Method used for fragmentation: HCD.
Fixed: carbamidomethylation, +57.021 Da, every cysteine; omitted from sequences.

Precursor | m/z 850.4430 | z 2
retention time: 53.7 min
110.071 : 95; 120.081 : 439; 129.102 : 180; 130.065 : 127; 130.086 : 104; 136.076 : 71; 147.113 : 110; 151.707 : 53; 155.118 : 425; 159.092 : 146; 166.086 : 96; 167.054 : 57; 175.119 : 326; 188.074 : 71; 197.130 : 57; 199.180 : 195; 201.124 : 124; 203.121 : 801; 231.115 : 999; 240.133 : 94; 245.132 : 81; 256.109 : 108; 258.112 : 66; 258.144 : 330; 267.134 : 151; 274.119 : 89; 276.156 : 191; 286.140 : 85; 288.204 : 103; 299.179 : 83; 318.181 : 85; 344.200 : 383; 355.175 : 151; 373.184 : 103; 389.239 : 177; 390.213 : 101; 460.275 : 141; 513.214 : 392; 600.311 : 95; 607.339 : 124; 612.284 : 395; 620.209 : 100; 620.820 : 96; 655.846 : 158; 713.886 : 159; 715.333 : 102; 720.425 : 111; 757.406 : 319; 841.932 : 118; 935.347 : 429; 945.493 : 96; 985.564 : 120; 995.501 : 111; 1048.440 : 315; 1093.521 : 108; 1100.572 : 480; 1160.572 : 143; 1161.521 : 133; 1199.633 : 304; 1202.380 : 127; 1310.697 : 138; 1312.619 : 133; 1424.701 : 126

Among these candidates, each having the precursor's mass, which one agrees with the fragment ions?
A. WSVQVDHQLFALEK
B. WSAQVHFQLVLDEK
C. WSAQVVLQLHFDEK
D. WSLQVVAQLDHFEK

WSVQVDHQLFALEK, labeled A. Counting the matched b and y ions gives 16 for A, 5 for B, 5 for C and 5 for D.

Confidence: firm, 99%
Identified fragments: 110.071 = immonium H, 120.081 = immonium F, 129.102 = y1-18, 130.086 = y1-17, 147.113 = y1, 159.092 = immonium W, 256.109 = b2-18, 258.144 = y2-18, 274.119 = b2, 276.156 = y2, 355.175 = b3-18, 373.184 = b3, 389.239 = y3, 460.275 = y4, 600.311 = b5, 607.339 = y5, 612.284 = b10-17^2+, 620.820 = b10^2+, 655.846 = y11-17^2+, 713.886 = y12^2+, 715.333 = b6, 720.425 = y6, 757.406 = y13^2+, 841.932 = prec-17^2+, 985.564 = y8, 1100.572 = y9, 1199.633 = y10, 1310.697 = y11-17